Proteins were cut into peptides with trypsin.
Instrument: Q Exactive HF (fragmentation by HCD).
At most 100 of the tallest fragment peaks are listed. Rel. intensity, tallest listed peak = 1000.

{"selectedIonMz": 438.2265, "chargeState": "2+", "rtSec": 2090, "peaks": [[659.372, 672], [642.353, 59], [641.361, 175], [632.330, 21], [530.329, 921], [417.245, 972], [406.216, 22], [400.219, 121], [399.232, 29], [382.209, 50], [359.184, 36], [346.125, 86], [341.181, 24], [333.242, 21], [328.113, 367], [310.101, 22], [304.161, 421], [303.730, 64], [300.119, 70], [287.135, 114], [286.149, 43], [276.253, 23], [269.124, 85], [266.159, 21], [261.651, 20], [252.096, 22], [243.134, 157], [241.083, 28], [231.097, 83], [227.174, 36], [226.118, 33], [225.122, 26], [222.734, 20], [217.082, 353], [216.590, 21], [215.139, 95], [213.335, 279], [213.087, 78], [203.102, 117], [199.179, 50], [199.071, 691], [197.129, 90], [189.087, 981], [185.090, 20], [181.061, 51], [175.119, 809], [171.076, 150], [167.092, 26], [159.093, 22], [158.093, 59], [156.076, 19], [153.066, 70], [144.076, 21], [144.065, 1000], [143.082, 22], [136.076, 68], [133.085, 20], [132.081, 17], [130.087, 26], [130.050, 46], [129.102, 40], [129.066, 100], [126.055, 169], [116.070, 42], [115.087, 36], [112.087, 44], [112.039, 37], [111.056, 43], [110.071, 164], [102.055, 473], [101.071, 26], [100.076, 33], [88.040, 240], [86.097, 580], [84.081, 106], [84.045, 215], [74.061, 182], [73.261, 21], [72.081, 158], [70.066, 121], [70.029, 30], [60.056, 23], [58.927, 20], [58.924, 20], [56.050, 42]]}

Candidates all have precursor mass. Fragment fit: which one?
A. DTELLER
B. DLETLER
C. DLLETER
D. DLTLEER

DTELLER, labeled A.

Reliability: 99%
Labelled peaks: 175.119: y1 | 304.161: y2 | 417.245: y3 | 530.329: y4 | 659.372: y5 | 217.082: b2 | 346.125: b3 | 158.093: y1-NH3 | 286.149: y2-H2O | 287.135: y2-NH3 | 399.232: y3-H2O | 400.219: y3-NH3 | 641.361: y5-H2O | 199.071: b2-H2O | 328.113: b3-H2O | 88.040: a1 | 189.087: a2 | 199.179: LL-CO internal | 203.102: TE-CO internal | 213.087: TE-H2O internal | 215.139: EL-CO internal | 225.122: EL-H2O internal | 227.174: LL internal | 231.097: TE internal | 243.134: EL internal | 74.061: imm. T | 84.045: imm. E-H2O | 86.097: imm. L/I | 102.055: imm. E | 112.087: imm. R-NH3